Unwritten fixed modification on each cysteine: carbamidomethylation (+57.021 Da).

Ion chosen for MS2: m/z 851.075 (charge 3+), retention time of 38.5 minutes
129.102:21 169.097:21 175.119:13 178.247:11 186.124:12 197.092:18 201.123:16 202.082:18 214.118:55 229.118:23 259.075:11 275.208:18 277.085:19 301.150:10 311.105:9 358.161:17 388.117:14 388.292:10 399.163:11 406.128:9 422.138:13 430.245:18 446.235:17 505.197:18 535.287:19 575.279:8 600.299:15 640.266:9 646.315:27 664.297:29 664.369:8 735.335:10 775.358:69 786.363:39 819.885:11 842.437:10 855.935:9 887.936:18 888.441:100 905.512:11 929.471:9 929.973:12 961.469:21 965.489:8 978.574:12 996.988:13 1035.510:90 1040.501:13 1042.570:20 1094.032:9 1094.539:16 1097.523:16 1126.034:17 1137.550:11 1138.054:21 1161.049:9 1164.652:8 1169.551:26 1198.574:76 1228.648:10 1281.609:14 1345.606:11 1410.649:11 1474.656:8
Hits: {"VNSGGGSAFASEQMWHQIM(+15.99)ELKK": 0.99}
Mods: oxidation on M19
Calculated mass: 2550.1995 Da
Matched intensity: 35%
Bond coverage: 13 of 22
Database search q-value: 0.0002
Order not shown by the fragments: V1-N2, A10-M14, Q17-I18, M19-E20
Annotation: 129.10 (y1-H2O) | 186.12 (a2) | 197.09 (b2-NH3) | 202.08 (int. SGG) | 214.12 (b2) | 275.21 (y2) | 301.15 (b3) | 388.29 (y3) | 664.37 (y5) | 855.94 (y14-CH4SO++) | 887.94 (y14++) | 905.51 (y7) | 929.47 (y15-CH4SO++) | 929.97 (y15-CH4SO++ M+1) | 961.47 (y15++) | 978.57 (y8-CH4SO) | 996.99 (y16++) | 1040.50 (y17++) | 1042.57 (y8) | 1094.03 (y20-CH4SO++) | 1094.54 (y20-CH4SO++ M+1) | 1097.52 (y19++) | 1126.03 (y20++) | 1137.55 (y21-CH4SO++) | 1138.05 (y21-CH4SO++ M+1) | 1164.65 (y9-CH4SO) | 1169.55 (y21++) | 1228.65 (y9)

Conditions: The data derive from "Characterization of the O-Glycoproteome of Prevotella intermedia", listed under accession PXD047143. The analysed material came from Prevotella intermedia ATCC 25611 = DSM 20706. Recorded for this sample: strain: ATCC 25611. enzyme=trypsin. Which instrument? Orbitrap Fusion Lumos.